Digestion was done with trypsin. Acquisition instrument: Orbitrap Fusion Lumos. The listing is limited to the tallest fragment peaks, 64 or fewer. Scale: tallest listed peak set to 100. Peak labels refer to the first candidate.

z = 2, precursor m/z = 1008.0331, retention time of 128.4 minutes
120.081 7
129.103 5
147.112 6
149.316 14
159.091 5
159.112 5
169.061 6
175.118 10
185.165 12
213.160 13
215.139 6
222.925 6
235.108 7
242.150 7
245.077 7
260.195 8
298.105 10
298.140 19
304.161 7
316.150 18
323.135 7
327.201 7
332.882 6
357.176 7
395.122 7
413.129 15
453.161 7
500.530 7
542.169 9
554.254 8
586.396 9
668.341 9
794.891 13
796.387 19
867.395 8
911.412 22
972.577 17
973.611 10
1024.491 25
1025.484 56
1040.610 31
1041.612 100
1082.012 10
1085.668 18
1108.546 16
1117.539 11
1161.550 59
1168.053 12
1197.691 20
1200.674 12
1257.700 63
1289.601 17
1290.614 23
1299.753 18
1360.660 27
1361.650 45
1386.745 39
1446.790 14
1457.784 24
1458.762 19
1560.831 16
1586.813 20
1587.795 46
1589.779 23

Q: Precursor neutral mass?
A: Applying (m/z − 1.00728) × 2 yields 2014.052 Da.

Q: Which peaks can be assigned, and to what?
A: 147.112 (y1), 260.195 (y2), 586.396 (y5), 972.577 (y9), 1085.668 (y10), 1200.674 (y11), 1257.700 (y12), 1386.745 (y13), 1457.784 (y14), 1586.813 (y15), 316.150 (b3), 129.103 (y1-H2O), 298.140 (b3-H2O), 1025.484 (b10-H2O), 159.112 (a2), 327.201 (VNI internal)

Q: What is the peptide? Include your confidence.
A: {"VSEIEAEGDIETGVNIVLK": "near certain"}

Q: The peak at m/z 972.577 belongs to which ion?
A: m/z 972.577: y9, the last 9 residues (ETGVNIVLK), charge 1+.

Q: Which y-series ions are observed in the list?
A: y1, y2, y5, y9, y10, y11, y12, y13, y14 and y15.